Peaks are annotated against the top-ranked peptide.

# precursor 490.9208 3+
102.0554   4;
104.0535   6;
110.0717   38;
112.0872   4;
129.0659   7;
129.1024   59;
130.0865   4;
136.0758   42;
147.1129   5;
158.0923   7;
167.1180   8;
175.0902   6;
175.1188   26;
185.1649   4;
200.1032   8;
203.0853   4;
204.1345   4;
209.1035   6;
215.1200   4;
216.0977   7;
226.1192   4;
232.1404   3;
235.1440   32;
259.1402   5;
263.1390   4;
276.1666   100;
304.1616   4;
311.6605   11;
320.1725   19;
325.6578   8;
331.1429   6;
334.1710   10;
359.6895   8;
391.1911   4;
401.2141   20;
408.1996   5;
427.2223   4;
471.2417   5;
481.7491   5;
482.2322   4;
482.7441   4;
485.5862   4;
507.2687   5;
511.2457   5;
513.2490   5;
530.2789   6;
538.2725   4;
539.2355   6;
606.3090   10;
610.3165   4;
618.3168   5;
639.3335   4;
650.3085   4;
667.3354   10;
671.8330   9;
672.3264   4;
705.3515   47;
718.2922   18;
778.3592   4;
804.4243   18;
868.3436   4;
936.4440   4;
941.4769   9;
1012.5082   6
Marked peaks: 104.0535 = imm(M), 110.0717 = imm(H), 112.0872 = imm(R-17), 158.0923 = y1-17, 175.0902 = internal MA-28, 175.1188 = y1, 200.1032 = internal AQ, 203.0853 = internal MA, 209.1035 = internal AH, 216.0977 = internal SQ, 259.1402 = y2-17, 276.1666 = y2, 325.6578 = b6-17^2+, 331.1429 = internal MAQ, 334.1710 = b6^2+, 391.1911 = y3, 408.1996 = internal AQAH, 427.2223 = b8^2+, 471.2417 = y8^2+, 482.7441 = b9-17^2+, 513.2490 = b5-17, 530.2789 = b5, 606.3090 = y11^2+, 618.3168 = y5, 650.3085 = b6-17, 667.3354 = b6, 671.8330 = y12^2+, 705.3515 = y6, 804.4243 = y7, 941.4769 = y8, 1012.5082 = y9
Candidates, best first:
1. KMAQAHVSQVDTR: 99%
Modifications: none
Elemental formula: C60H103N21O20S
Precursor mass error: -0.2 ppm
Share of listed intensity explained: 55%
Bond coverage: 10 of 12
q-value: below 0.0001
Organism: Myxococcus xanthus
Measured neutral mass: 1469.741 Da

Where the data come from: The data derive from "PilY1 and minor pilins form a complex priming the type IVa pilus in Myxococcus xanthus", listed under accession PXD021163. Species: Myxococcus xanthus DK 1622. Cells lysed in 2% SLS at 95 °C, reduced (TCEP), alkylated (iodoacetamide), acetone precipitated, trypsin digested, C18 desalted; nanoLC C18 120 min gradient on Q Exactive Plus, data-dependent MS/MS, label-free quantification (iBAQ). Sample conditions: strain: DK1622 derivative. Peptides were produced with trypsin as the protease.